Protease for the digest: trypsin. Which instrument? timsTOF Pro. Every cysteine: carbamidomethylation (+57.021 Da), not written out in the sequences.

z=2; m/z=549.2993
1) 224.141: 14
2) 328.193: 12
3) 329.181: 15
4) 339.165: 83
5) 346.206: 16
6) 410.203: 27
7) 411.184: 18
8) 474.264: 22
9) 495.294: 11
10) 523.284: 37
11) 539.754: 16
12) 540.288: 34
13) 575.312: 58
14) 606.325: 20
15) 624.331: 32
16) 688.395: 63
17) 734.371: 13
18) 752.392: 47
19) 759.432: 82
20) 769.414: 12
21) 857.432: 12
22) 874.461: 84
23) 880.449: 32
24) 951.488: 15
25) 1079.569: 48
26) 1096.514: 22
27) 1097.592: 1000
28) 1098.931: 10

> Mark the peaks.
prec 1097.59 | b3 339.17 | y7 759.43 | y6 688.40 | y5 575.31 | b7 752.39 | b5 523.28 | prec-H2O^2+ 540.29 | b6 624.33 | b8 880.45 | b4 410.20 | y4 474.26 | b6-H2O 606.33 | y3 346.21 | y3-NH3 329.18 | b9 951.49 | b7-H2O 734.37 | a5 495.29

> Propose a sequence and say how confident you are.
[-17.0265]-QLNALTQQAK
Probability correct: 99%
Alternatives: nothing close

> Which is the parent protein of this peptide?
Uncharacterized protein (Amuc_1213, B2URF3), residues 60 to 69.

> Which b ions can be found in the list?
b3, b4, b5, b6, b7, b8 and b9.

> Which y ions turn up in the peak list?
y3, y4, y5, y6 and y7.

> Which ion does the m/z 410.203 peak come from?
The m/z 410.203 peak is b4, meaning the first 4 residues (QLNA), charge 1+.